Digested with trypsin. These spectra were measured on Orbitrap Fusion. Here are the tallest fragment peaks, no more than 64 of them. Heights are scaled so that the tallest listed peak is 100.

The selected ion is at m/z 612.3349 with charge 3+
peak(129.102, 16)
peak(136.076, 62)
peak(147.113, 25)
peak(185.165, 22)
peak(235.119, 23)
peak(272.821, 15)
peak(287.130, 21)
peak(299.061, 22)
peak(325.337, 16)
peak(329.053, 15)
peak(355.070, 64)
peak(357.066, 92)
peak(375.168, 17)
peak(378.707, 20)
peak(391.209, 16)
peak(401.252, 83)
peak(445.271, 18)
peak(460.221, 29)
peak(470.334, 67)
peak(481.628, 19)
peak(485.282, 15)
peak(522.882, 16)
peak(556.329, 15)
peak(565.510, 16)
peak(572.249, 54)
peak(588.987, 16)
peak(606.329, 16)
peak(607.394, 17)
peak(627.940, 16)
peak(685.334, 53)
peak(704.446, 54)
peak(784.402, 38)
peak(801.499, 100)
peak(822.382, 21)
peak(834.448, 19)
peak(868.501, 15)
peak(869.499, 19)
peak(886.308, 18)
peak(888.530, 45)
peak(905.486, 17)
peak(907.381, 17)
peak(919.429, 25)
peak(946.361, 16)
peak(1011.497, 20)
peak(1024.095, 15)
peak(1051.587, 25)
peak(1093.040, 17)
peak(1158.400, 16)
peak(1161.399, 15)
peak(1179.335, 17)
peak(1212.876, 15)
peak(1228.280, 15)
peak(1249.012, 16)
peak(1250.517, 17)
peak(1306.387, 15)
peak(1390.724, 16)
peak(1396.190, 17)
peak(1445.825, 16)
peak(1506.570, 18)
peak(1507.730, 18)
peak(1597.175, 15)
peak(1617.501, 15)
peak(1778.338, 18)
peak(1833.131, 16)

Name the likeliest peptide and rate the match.
APQQM(ox)LVYSPPHPLIK
Chance of being right: 0.99

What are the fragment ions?
147.113  y1+
470.334  y4+
607.394  y5+
704.446  y6+
801.499  y7+
401.252  y7++
888.530  y8+
1051.587  y9+
572.249  b5+
685.334  b6+
784.402  b7+
129.102  y1-H2O+
606.329  p-H2O+++
136.076  imm. Y

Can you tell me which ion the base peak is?
The peak at m/z 801.499 comes from y7+, that is, the last 7 residues (PPHPLIK), charge 1+.